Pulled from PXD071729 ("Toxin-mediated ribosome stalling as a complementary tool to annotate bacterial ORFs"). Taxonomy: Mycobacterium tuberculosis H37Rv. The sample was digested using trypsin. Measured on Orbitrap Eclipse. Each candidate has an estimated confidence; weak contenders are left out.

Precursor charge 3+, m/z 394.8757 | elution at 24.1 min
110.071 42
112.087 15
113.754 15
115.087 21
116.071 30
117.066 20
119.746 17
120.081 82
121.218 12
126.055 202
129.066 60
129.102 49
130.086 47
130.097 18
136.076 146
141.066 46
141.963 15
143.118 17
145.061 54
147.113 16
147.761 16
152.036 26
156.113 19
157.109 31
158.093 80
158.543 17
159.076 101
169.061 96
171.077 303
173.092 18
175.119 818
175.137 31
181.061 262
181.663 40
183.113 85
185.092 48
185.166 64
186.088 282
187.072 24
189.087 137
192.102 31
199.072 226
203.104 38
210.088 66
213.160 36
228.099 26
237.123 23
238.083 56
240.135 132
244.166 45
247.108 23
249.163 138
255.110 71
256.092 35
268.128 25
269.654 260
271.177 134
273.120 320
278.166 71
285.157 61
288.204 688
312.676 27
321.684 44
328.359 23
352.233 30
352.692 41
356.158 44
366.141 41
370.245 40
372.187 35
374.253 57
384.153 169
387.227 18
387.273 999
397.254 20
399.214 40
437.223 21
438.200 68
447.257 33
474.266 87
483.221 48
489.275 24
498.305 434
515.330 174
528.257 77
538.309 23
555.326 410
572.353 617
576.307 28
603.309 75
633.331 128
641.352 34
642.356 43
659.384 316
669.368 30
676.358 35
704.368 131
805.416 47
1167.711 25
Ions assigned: y1+ +R = 175.119, y3+ +AK = 374.253, y4+ +D = 489.275, y5+ +S = 576.307, y6+ +G = 633.331, y7+ +A = 704.368, y7++ = 352.692, y8+ +T = 805.416, y1-H2O+ = 157.109, y1-NH3+ = 158.093, a2+ = 249.163, imm. R-NH3 = 112.087, imm. Y = 136.076
Call: IYTTAGSDAKR
Confidence: 99%
Modifications: none | Calculated mass: 1181.6041 Da | Bond coverage: 7 of 10 | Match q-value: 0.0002 | Taxon: Mycobacterium tuberculosis | Precursor neutral mass: 1181.605 Da | Residues the ladder does not order: I1-T3, A9-K10